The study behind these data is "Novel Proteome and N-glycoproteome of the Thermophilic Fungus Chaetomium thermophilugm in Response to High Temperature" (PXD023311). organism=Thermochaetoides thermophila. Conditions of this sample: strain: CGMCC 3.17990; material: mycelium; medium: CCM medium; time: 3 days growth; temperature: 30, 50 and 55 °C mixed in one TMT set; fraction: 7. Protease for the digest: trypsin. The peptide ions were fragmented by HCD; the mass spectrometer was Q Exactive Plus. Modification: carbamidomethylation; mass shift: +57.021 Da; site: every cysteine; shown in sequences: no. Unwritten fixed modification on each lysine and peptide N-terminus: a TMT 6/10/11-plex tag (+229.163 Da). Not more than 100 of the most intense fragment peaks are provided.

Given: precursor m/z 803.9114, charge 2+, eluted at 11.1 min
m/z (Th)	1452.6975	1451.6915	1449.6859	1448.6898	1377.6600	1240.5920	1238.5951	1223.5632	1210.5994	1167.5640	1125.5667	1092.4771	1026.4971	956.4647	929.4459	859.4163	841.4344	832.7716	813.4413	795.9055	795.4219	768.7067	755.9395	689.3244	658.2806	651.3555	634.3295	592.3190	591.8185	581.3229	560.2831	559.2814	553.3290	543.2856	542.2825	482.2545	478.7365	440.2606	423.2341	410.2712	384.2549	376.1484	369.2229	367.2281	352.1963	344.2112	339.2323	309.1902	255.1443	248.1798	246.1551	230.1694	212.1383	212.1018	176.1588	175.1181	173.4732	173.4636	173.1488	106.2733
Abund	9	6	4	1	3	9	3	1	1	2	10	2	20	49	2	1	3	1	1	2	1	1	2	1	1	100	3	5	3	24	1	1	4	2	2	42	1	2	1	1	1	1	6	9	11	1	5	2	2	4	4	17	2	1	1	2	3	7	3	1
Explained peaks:
- y1 +R, 175.1181
- y3 +PP, 369.2229
- y4 +A, 440.2606
- y6 +PN, 651.3555
- y8 +YD, 929.4459
- y9 +P, 1026.4971
- y10 +V, 1125.5667
- y11 +D, 1240.5920
- b1 +H, 367.2281
- b2 +D, 482.2545
- b3 +V, 581.3229
- b5 +PY, 841.4344
- b6 +D, 956.4647
- b6(2+), 478.7365
- b8 +PN, 1167.5640
- b9 +A, 1238.5951
- y2-17, 255.1443
- y3-17, 352.1963
- y4-17, 423.2341
- y6-17, 634.3295
- y11-17, 1223.5632
- a1, 339.2323
- a3, 553.3290
- a5, 813.4413
- a9, 1210.5994
- int(PN), 212.1018
- int(PYD), 376.1484
- int(PYDPNA), 658.2806
- tag ion, 230.1694
Match: HDVPYDPNAPPR
Reliability: confident, 99%
Modifications: only the fixed ones
Theoretical neutral mass: 1605.8102 Da
Share of listed intensity explained: 81%
From protein: Dolichyl-phosphate-mannose--protein mannosyltransferase (CTHT_0008630, G0S039)
Protein positions: 390-401
Taxon: Chaetomium thermophilum
Residues the ladder does not order: P7-N8